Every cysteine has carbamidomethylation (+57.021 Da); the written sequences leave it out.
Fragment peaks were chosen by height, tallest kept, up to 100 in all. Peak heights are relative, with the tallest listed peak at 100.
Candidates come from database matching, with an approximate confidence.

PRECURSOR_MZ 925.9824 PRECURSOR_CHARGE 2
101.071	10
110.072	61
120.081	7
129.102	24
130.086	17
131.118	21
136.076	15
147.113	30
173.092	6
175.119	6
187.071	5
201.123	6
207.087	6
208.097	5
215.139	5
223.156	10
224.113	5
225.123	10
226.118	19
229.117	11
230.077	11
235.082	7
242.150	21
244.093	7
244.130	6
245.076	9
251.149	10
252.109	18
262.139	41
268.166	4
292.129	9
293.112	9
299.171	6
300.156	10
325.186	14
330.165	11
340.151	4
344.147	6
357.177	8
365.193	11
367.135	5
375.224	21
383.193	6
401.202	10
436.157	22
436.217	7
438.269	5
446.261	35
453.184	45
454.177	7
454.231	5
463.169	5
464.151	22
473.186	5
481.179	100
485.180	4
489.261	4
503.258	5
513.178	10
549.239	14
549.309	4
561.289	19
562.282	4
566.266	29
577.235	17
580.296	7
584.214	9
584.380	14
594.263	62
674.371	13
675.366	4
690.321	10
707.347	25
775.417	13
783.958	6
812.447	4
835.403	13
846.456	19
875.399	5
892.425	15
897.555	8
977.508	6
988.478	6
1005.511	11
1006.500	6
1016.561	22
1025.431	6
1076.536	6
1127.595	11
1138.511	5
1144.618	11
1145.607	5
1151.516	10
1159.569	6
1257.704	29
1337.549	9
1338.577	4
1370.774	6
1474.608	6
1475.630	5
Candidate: NDNHIIQGIATLDALDK [0.99]
Chemical formula: C79H131N23O28 | Calculated mass: 1849.9534 Da | Mass error: -1.7 ppm | Share of listed intensity explained: 70% | Bonds covered: 14 of 16 | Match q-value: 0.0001 | Protein match: Nucleolar protein 56 (NCU06943, Q7S0H3) | Protein's organism: Neurospora crassa | Observed mass: 1849.950 Da
Annotation: immonium Q = 101.071 | immonium H = 110.072 | y1-H2O = 129.102 | y1-NH3 = 130.086 | y1 = 147.113 | int. AT = 173.092 | int. DA = 187.071 | int. LD-CO = 201.123 | int. TL = 215.139 | int. HI-CO = 223.156 | int. NH-CO = 224.113 | int. LD = 229.117 | b2 = 230.077 | int. IQ = 242.150 | y2-H2O = 244.130 | int. HI = 251.149 | int. NH = 252.109 | y2 = 262.139 | int. IQG = 299.171 | int. LDA = 300.156 | int. TLD = 330.165 | int. NHI = 365.193 | int. DNH = 367.135 | y3 = 375.224 | int. ATLD = 401.202 | y4 = 446.261 | a4 = 453.184 | b4-H2O = 463.169 | b4-NH3 = 464.151 | b4 = 481.179 | b9++ = 503.258 | y5 = 561.289 | a5 = 566.266 | b5-NH3 = 577.235 | b11-H2O++ = 580.296 | b5 = 594.263 | y6 = 674.371 | b6-NH3 = 690.321 | b6 = 707.347 | y7 = 775.417 | b7 = 835.403 | y8 = 846.456 | b8-NH3 = 875.399 | b8 = 892.425 | b9-NH3 = 988.478 | b9 = 1005.511 | y10 = 1016.561 | y11-NH3 = 1127.595 | y11 = 1144.618 | y12 = 1257.704

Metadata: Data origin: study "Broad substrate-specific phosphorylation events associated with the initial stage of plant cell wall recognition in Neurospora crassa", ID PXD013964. The sample was prepared from Neurospora crassa. Sample details: strain: FGSC 2489; genotype: wild type; medium: Vogel's salts, pre-grown on 2% sucrose; treatment: glucomannodextrins; dose: 2 mM; time: 2 minute. Digestion protease: trypsin. The experiment used Q Exactive as its mass spectrometer.